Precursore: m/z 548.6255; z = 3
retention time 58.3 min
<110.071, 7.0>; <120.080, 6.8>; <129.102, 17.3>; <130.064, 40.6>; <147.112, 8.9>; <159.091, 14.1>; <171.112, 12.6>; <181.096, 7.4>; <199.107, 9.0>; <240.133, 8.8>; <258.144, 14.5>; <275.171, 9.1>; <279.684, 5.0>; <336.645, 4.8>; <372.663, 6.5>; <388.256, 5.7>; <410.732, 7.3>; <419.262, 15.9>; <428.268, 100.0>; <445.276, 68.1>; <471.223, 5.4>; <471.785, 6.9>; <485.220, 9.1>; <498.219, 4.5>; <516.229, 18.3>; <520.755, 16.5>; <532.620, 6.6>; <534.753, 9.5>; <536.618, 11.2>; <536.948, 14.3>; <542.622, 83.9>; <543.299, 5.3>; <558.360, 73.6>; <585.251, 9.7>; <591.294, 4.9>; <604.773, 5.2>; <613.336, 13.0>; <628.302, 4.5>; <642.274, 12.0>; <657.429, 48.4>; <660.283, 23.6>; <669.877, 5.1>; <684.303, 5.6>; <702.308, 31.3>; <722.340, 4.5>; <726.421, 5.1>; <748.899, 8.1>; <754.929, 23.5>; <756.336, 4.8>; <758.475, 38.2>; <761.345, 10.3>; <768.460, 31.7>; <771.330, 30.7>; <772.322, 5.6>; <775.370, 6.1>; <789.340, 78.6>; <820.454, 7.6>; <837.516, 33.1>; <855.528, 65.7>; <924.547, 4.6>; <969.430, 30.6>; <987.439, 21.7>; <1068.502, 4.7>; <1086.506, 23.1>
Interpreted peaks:
mz,ion
147.112,y1
275.171,y2
388.256,y3
445.276,y4
558.360,y5
279.684,y5 2+
657.429,y6
758.475,y7
855.528,y8
428.268,y8 2+
471.785,y9 2+
258.144,b2
516.229,b4
702.308,b5
789.340,b6
987.439,b8
1086.506,b9
129.102,y1-H2O
837.516,y8-H2O
419.262,y8-H2O 2+
924.547,y9-H2O
240.133,b2-H2O
498.219,b4-H2O
684.303,b5-H2O
771.330,b6-H2O
969.430,b8-H2O
485.220,b8-H2O 2+
1068.502,b9-H2O
534.753,b9-H2O 2+
591.294,b10-H2O 2+
761.345,a6
542.622,precursor-H2O 3+
171.112,int. LG
181.096,int. PT-H2O
199.107,int. PT
159.091,immonium W
Call: KEEEWSPTVLGLQK 0.99
Mods: none; Monoisotopic mass: 1642.8566 Da; Mass error: -1.2 ppm; Intensity explained: 76%; Bonds covered: 11 of 13; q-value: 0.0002; Measured neutral mass: 1642.855 Da

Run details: Species in the dataset: Yarrowia lipolytica and Rhodotorula toruloides. Conditions of this sample: strain: IFO0880; material: cells; method: label-free data-dependent acquisition, Orbitrap Fusion Lumos. Peptides were produced with trypsin as the protease. Fragmentation was done with HCD.